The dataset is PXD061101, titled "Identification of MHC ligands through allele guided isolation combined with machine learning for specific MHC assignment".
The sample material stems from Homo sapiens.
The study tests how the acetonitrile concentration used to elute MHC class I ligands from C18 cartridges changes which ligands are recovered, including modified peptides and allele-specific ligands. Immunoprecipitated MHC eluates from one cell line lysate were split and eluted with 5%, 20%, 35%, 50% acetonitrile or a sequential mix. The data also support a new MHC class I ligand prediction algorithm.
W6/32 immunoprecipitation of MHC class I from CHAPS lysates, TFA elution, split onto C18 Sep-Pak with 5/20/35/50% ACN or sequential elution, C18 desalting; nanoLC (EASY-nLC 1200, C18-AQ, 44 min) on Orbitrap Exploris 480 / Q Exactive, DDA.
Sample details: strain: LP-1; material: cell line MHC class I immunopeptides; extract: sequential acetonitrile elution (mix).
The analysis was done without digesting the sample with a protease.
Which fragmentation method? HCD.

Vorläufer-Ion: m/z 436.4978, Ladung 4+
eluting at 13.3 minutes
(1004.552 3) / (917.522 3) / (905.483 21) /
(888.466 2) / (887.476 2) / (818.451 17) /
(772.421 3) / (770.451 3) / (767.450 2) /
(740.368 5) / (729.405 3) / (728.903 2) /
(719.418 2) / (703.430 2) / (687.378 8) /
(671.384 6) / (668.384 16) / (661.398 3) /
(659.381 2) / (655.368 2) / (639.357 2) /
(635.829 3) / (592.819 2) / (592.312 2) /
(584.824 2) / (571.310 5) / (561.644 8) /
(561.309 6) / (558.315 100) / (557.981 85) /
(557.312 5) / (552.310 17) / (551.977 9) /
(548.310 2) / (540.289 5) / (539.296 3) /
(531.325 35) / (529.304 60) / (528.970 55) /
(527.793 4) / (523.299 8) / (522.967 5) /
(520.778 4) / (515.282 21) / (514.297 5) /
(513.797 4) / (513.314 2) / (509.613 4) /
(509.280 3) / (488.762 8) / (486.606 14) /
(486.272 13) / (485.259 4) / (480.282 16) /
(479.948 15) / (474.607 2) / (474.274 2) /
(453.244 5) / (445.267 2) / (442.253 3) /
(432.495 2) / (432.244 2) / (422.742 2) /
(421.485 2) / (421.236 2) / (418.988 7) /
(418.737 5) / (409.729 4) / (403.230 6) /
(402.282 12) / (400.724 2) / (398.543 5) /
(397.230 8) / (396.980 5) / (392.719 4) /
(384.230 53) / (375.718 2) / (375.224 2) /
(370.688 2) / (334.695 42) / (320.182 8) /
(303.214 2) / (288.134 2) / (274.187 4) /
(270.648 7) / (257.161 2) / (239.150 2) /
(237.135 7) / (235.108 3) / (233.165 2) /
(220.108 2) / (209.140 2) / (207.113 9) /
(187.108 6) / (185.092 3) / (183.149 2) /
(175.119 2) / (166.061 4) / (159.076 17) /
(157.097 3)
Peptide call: ASFIRKASDVHEVRK [confident]
Modified residues: none | Molecular formula: C76H127N25O22 | Theoretical neutral mass: 1741.9588 Da | Intensity explained: 66% | Backbone bonds with an ion: 12 of 14 | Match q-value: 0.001 | Observed mass: 1741.962 Da | Order not shown by the fragments: S8-D9, R14-K15
Peak annotations: 159.076 is b2+, 207.113 is SF-CO internal, 209.140 is VH-CO internal, 235.108 is SF internal, 237.135 is VH internal, 257.161 is y4-H2O++, 288.134 is b3-H2O+, 303.214 is y2+, 334.695 is y5++, 375.224 is y6-H2O++, 375.718 is y6-NH3++, 384.230 is y6++, 396.980 is y13++++, 397.230 is y13++++ isotope, 402.282 is y3+, 418.737 is y14++++, 418.988 is y14++++ isotope, 432.244 is prec-NH3++++, 432.495 is prec-NH3++++ isotope, 442.253 is y11+++, 479.948 is y12+++, 480.282 is y12+++ isotope, 485.259 is y8++, 488.762 is b9++, 513.314 is y4-H2O+, 514.297 is y4-NH3+, 520.778 is y9++, 528.970 is y13+++, 529.304 is y13+++ isotope, 531.325 is y4+, 557.981 is y14+++, 558.315 is y14+++ isotope, 584.824 is y10++, 668.384 is y5+, 703.430 is b6+, 719.418 is y12++, 767.450 is y6+